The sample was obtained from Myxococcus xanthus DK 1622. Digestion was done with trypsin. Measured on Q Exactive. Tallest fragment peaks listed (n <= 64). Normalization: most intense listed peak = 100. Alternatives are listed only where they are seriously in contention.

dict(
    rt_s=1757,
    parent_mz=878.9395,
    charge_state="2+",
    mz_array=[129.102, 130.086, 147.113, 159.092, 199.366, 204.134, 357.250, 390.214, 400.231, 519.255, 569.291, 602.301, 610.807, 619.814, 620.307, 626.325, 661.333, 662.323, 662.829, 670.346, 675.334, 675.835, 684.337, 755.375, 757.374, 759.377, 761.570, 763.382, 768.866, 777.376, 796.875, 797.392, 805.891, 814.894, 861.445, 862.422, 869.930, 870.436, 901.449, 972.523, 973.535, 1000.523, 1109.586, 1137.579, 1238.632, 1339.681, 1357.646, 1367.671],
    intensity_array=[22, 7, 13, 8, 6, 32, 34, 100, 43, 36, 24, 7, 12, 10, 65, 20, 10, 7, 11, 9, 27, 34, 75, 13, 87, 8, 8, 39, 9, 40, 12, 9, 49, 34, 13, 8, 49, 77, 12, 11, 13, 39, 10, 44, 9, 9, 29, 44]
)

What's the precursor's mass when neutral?
Taking the proton mass 1.00728 off the m/z and then multiplying by 2 gives 1755.864 Da.

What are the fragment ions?
129.10,y1-H2O
130.09,y1-NH3
147.11,y1
159.09,immonium W
204.13,y2
390.21,y3
400.23,b3
519.26,y4
569.29,b10++
602.30,y5-H2O
610.81,b11-H2O++
619.81,b11++
620.31,y5
626.33,b5
675.33,b12-H2O++
675.84,b12-NH3++
684.34,b12++
757.37,y6
768.87,b13-NH3++
777.38,b13++
796.88,b14-H2O++
805.89,b14++
814.89,y14++
869.93,prec-H2O++
870.44,prec-NH3++
901.45,b8
972.52,a9
973.54,a9 isotope
1000.52,b9
1109.59,a10
1137.58,b10
1238.63,b11
1339.68,a12
1357.65,y12
1367.67,b12

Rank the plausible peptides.
KDRPEAGFVHTEWGK
Est. probability: 99%
Alternative assignments: none close

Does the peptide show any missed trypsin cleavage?
1, after K1.

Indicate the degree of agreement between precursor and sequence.
The theoretical m/z is 878.9419, which gives an error of -2.7 ppm.

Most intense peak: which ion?
m/z 390.214 represents y3, namely the last 3 residues (WGK), charge 1+.

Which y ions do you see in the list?
y1, y2, y3, y4, y5, y6, y12 and y14.